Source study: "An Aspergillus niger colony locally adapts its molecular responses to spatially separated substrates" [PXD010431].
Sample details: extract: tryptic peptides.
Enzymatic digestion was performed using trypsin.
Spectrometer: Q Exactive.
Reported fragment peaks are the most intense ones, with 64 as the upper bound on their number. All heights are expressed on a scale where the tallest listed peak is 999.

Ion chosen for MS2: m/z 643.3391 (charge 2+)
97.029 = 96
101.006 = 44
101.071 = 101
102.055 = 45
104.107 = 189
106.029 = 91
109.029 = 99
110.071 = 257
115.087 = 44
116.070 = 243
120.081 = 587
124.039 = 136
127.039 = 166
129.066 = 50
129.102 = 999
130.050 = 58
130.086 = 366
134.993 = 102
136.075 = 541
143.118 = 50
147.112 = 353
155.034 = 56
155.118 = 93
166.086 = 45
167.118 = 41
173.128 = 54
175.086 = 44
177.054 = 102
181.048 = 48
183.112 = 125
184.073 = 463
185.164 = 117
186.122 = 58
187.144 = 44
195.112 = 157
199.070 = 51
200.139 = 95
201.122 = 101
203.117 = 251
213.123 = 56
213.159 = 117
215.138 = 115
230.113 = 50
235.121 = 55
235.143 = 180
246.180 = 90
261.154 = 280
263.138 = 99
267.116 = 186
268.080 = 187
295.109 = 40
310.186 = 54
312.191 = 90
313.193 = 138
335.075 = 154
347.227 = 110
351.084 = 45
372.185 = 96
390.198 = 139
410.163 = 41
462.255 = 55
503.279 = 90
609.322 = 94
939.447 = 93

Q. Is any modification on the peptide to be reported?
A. No reportable modification.

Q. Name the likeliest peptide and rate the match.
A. KAQTTFFDTVK, 0.99

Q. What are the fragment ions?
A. y(1) at 147.112, y(2) at 246.180, y(3) at 347.227, y(4) at 462.255, y(5) at 609.322, b(2) at 200.139, b(8) at 939.447, y(1)-H2O at 129.102, y(1)-NH3 at 130.086, b(2)-NH3 at 183.112, b(3)-H2O at 310.186, immonium Q at 101.071, immonium F at 120.081